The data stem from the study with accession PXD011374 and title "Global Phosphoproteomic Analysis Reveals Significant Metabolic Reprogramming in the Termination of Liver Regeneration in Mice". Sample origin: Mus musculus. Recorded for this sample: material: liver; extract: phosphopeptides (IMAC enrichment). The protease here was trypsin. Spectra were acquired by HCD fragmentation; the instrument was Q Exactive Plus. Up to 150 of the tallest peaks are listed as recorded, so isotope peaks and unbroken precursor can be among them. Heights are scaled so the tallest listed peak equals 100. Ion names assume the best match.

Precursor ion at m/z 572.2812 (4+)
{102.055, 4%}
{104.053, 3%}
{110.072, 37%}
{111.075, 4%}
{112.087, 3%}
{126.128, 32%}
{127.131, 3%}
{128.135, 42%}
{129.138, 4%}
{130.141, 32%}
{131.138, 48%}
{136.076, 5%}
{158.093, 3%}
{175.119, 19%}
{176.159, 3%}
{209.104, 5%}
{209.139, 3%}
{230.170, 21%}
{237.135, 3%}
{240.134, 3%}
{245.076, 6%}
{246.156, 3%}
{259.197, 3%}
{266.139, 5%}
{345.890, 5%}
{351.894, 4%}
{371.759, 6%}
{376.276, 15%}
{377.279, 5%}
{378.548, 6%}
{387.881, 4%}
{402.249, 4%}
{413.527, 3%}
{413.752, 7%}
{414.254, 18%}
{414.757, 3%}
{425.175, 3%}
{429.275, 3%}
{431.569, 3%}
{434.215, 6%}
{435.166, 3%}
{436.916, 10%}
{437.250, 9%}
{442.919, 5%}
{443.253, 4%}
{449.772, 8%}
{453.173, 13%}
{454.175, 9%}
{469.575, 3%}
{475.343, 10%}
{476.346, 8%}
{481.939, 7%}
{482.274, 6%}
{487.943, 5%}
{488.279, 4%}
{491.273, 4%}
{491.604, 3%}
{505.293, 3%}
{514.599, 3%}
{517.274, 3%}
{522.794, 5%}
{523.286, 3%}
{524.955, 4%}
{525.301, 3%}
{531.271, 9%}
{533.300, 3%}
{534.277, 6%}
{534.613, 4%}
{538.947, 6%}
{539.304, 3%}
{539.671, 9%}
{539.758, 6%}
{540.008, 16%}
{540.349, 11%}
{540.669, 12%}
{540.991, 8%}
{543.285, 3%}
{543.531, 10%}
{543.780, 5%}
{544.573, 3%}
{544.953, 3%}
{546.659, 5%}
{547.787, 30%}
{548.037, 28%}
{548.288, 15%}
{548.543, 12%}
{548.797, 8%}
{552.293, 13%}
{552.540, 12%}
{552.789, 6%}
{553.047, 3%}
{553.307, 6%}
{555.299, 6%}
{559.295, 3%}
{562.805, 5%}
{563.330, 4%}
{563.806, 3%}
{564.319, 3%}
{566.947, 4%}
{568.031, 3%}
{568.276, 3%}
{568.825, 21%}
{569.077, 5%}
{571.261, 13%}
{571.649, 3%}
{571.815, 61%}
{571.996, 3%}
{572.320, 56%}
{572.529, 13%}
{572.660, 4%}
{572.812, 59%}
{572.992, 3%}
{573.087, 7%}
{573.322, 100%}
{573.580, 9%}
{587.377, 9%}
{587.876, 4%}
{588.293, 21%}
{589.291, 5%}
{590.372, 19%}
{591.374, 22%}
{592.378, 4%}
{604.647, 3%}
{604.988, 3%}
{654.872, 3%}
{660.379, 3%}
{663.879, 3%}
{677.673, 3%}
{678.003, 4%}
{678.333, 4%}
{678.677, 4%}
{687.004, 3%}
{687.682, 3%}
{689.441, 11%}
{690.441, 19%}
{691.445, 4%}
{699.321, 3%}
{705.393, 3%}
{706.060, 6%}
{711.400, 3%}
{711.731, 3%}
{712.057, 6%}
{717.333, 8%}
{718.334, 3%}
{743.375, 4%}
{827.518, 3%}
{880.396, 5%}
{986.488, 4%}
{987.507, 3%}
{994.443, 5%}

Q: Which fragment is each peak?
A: 102.055 imm E, 104.053 imm M, 110.072 imm H, 111.075 imm H isotope, 112.087 imm R-NH3, 126.128 reporter ion, 127.131 reporter ion, 128.135 reporter ion, 129.138 reporter ion, 130.141 reporter ion, 131.138 reporter ion, 136.076 imm Y, 158.093 y1-NH3, 175.119 y1, 230.170 cleaved tag, 246.156 y2, 266.139 y5++, 387.881 b6+++, 434.215 y4, 469.575 b8+++, 531.271 y5, 547.787 p-H3PO4++++, 548.037 p-H3PO4++++ isotope, 548.288 p-H3PO4++++ 2nd isotope, 548.543 p-H3PO4++++ 3rd isotope, 566.947 b10+++, 568.031 p-NH3++++, 588.293 y6, 589.291 y6 isotope, 654.872 b8-H3PO4++, 699.321 y7-H2O, 717.333 y7, 718.334 y7 isotope, 880.396 y8, 994.443 y9

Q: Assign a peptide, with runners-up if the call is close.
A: (tmt)-RGS(ph)K(tmt)GHMNYEGPGMAR
Conf.: 99%